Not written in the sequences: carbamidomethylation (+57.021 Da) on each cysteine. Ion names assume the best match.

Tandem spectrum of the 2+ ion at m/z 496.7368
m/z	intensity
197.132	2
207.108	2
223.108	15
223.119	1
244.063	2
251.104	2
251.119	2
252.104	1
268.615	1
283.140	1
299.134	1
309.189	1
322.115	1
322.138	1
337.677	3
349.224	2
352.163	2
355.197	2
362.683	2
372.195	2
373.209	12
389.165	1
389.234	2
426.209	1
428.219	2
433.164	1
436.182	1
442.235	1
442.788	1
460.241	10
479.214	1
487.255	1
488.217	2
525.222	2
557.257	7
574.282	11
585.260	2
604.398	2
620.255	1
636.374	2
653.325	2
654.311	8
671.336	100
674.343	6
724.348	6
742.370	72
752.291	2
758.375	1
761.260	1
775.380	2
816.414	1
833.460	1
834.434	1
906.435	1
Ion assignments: 373.21: y3+, 460.24: y4+, 574.28: y5+, 671.34: y6+, 742.37: y7+, 251.10: b2+, 322.14: b3+, 620.26: b6+, 355.20: y3-H2O+, 442.24: y4-H2O+, 557.26: y5-NH3+, 653.33: y6-H2O+, 654.31: y6-NH3+, 724.35: y7-H2O+, 362.68: y7-H2O++, 223.11: a2+, 488.22: precursor-NH3++, 283.14: internal APN, 299.13: internal PNS
Peptide call: SYAPNSPEK (0.99)
Chemical formula: C43H65N11O16 | Matched intensity: 82% | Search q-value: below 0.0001 | Measured neutral mass: 991.459 Da | Residues the ladder does not order: S1-Y2, P7-K9

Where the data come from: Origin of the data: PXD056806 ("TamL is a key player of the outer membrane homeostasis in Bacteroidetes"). Sample origin: Flavobacterium johnsoniae. Sample details: medium: CYE medium. The digesting enzyme was trypsin. Mass spectrometer: timsTOF Pro.